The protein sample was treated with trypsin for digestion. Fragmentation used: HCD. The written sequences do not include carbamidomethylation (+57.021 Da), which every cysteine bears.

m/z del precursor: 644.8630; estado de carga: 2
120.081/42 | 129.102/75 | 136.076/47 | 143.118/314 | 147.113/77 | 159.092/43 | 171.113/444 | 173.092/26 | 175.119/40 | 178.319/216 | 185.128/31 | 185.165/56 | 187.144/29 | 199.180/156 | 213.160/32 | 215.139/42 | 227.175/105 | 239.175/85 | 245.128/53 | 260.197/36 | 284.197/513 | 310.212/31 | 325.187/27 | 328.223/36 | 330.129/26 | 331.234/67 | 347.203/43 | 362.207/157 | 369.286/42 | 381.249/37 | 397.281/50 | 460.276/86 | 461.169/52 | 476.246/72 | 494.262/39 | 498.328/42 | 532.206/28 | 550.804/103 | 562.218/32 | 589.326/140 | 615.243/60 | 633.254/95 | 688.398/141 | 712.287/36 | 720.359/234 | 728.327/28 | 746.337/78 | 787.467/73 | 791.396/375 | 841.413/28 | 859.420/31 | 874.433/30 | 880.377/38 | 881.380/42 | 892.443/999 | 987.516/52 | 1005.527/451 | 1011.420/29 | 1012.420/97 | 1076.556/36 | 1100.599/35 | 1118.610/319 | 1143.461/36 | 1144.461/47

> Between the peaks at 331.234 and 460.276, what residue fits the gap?
With a residue mass of 129.043, glutamate (E) matches the gap of 129.042.

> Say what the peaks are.
892.443,y8
284.197,b3
1005.527,y9
171.113,b2
791.396,y7
1118.610,y10
143.118,a2
720.359,y6
199.180,internal-LL-28
227.175,internal-LL
550.804,y10-18^2
460.276,y4
147.113,y1
129.102,y1-18
331.234,y3
185.165,internal-VL-28
461.169,internal-AMEE
987.516,y9-18
397.281,b4
369.286,a4
215.139,internal-LT
498.328,b5
494.262,y9-18^2
260.197,y2
328.223,internal-LLT
1100.599,y10-18
213.160,internal-VL
310.212,internal-LLT-18
185.128,internal-AI
874.433,y8-18
187.144,internal-LT-28
330.129,internal-EEA
173.092,internal-TA

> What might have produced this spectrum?
#1 AVLLTAMEEAIK, secure

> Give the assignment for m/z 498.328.
It is b5 at m/z 498.328: the first 5 residues (AVLLT), charge 1+.

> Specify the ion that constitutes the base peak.
m/z 892.443, ion y8, the last 8 residues (TAMEEAIK), charge 1+.

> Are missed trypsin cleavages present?
Zero missed sites.